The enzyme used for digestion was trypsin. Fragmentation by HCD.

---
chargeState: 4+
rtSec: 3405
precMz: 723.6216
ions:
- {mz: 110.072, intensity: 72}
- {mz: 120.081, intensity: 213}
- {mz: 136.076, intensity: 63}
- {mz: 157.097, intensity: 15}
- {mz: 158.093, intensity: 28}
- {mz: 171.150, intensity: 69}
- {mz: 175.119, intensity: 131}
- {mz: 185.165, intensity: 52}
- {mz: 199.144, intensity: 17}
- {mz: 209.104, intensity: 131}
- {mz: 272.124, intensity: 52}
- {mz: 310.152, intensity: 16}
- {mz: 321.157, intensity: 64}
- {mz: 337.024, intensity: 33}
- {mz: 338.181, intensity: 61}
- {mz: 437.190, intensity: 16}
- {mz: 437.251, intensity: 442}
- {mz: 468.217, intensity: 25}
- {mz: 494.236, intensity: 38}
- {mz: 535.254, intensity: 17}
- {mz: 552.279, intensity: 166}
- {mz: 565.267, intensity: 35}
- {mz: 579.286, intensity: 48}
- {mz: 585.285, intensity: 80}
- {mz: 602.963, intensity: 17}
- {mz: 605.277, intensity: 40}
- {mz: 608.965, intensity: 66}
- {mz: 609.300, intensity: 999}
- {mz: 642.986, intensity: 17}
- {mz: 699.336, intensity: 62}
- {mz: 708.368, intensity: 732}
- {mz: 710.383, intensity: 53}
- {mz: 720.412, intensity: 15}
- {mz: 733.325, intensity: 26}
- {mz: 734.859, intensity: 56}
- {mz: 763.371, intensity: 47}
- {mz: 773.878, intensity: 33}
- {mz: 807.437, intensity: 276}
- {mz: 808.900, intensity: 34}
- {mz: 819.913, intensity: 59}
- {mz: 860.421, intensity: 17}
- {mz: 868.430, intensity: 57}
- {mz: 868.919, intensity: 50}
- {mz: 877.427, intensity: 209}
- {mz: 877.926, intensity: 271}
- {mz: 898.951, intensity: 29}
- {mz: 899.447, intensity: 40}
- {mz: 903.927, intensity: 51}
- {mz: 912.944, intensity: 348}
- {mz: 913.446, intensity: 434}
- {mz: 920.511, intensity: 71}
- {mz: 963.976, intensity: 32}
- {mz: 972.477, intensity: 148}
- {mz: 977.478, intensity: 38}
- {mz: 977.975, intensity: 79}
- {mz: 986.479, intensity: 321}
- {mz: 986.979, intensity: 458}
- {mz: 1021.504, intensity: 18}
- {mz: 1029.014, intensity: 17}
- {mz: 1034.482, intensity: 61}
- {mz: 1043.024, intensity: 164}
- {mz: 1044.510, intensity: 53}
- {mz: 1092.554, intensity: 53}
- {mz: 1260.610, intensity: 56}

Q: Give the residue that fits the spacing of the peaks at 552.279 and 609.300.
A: The two peaks differ by 57.021; this matches glycine (G), residue mass 57.021.

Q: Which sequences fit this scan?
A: AHTSAHQWDLLHAGLDAFLVVGDVYR [99%]

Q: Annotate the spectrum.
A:
y1: 175.119
y2: 338.181
y3: 437.251
y4: 552.279
y5: 609.300
y6: 708.368
y7: 807.437
b2: 209.104
b3: 310.152
b5: 468.217
b6: 605.277
b11: 1260.610
b12++: 699.336
b13++: 734.859
b14++: 763.371
b15++: 819.913
b16++: 877.427
b16+++: 585.285
b17++: 912.944
b17+++: 608.965
b18++: 986.479
b19++: 1043.024
b20++: 1092.554
y1-NH3: 158.093
y2-NH3: 321.157
y4-NH3: 535.254
b10-H2O++: 565.267
b16-NH3++: 868.919
b18-H2O++: 977.478
internal VG: 157.097
internal VV-CO: 171.150
internal VV: 199.144
internal VGD: 272.124
H immonium: 110.072
F immonium: 120.081
Y immonium: 136.076
b16++ iso1: 877.926
b17++ iso1: 913.446
b18-H2O++ iso1: 977.975
b18++ iso1: 986.979